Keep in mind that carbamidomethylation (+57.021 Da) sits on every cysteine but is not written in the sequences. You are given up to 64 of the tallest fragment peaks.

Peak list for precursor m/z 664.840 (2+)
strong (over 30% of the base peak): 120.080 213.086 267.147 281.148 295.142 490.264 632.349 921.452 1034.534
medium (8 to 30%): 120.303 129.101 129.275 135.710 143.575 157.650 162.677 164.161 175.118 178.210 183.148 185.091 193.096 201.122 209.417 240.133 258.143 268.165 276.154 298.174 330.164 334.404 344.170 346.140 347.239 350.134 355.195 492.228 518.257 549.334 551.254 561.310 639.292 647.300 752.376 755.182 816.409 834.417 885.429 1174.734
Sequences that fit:
  FFISW[Oxidation]ATVWR - 90%
PTMs: oxidation on W5; Calculated monoisotopic mass: 1327.6713 Da; Matched intensity: 44%; Bond coverage: 6 of 9; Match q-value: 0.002; From protein: PgPepO oligopeptidase peptidase family M13 (Fjoh_0959, A5FLC8); Measured neutral mass: 1327.665 Da
Peak labels: y(1) = 175.118; y(4) = 561.310; y(5) = 632.349; y(6) = 834.417; y(7) = 921.452; y(8) = 1034.534; b(2) = 295.142; y(2)-NH3 = 344.170; y(6)-H2O = 816.409; a(2) = 267.147; int(IS) = 201.122; immonium F = 120.080

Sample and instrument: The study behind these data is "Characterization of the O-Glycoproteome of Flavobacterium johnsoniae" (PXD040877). Sample organism: Flavobacterium johnsoniae UW101. Conditions of this sample: strain: UW101; material: soluble fraction; extract: SDS-PAGE gel bands, trypsin digest. Protein cleavage by trypsin. The mass spectrometer used for acquisition was Orbitrap Fusion Lumos.